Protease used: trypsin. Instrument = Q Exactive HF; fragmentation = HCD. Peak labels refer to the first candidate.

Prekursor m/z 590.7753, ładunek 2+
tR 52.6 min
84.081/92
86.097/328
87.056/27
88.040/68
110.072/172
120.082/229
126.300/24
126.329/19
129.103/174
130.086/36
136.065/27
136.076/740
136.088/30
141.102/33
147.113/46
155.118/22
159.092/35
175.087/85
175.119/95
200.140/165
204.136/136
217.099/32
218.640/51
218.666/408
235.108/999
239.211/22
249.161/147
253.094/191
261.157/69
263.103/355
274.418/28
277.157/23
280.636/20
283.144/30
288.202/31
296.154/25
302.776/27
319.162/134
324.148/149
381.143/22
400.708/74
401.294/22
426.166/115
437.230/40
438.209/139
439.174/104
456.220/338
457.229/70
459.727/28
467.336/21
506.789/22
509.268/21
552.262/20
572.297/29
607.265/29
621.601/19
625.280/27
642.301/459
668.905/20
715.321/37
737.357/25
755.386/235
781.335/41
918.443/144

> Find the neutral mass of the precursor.
Mass (neutral) 1179.536 Da, computed as (m/z − 1.00728) × 2.

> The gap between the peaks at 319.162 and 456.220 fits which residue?
Observed difference: 137.058. Matching residue: histidine (H). Residue mass: 137.059.

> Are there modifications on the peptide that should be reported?
No.

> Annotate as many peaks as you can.
147.113 = y1; 204.136 = y2; 319.162 = y3; 456.220 = y4; 642.301 = y5; 755.386 = y6; 918.443 = y7; 459.727 = y7^2+; 263.103 = b2; 426.166 = b3; 129.103 = y1-H2O; 130.086 = y1-NH3; 438.209 = y4-H2O; 625.280 = y5-NH3; 88.040 = a1; 235.108 = a2; 249.161 = internal-YI-CO; 253.094 = internal-HD; 277.157 = internal-YI; 324.148 = internal-WH; 437.230 = internal-IWH; 439.174 = internal-WHD; 84.081 = immonium K-NH3; 86.097 = immonium L/I; 110.072 = immonium H; 120.082 = immonium F; 136.076 = immonium Y; 159.092 = immonium W

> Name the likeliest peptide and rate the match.
- DFYIWHDGK, 0.99

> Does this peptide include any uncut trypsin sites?
Missed sites: 0.